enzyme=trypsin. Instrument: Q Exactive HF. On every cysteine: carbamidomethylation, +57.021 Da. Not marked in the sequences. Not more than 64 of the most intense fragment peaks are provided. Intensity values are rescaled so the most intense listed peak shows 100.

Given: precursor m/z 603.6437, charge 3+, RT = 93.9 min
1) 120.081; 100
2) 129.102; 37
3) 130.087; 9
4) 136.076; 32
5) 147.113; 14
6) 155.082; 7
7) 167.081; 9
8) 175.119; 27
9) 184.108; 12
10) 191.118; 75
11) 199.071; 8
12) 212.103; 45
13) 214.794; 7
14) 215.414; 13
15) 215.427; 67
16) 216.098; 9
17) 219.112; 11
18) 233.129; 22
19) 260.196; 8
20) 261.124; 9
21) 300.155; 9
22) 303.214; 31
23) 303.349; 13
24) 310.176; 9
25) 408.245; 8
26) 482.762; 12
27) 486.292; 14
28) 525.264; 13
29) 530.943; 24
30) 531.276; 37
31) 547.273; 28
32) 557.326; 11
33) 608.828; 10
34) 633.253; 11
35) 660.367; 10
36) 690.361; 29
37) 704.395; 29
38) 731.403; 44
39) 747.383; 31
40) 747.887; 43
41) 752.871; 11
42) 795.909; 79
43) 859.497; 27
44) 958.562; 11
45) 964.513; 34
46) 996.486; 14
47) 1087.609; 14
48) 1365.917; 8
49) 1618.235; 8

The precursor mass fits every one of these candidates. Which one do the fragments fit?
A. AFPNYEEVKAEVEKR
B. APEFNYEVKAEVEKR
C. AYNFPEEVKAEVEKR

The answer is A, AFPNYEEVKAEVEKR. Matched b and y fragment ions: 12 for A, 7 for B and 8 for C.

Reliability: firm, 99%
Ion assignments: 120.081 [immonium F]; 136.076 [immonium Y]; 175.119 [y1]; 184.108 [internal PN-28]; 191.118 [a2]; 212.103 [internal PN]; 219.112 [b2]; 300.155 [internal AEV]; 303.214 [y2]; 530.943 [y13^3]; 531.276 [y13^3 isotope]; 608.828 [y10^2]; 633.253 [internal PNYEE]; 660.367 [y5]; 690.361 [y11^2]; 731.403 [y6]; 747.383 [y12^2]; 747.887 [y12^2 isotope]; 795.909 [y13^2]; 859.497 [y7]; 958.562 [y8]; 1087.609 [y9]
Likely interfering peptide: NEPYFAPEIK, charge 2, m/z 604.30; its peaks: 147.113 [y1]; 260.196 [y2]; 486.292 [y4]; 557.326 [y5]; 704.395 [y6]; 964.513 [y8]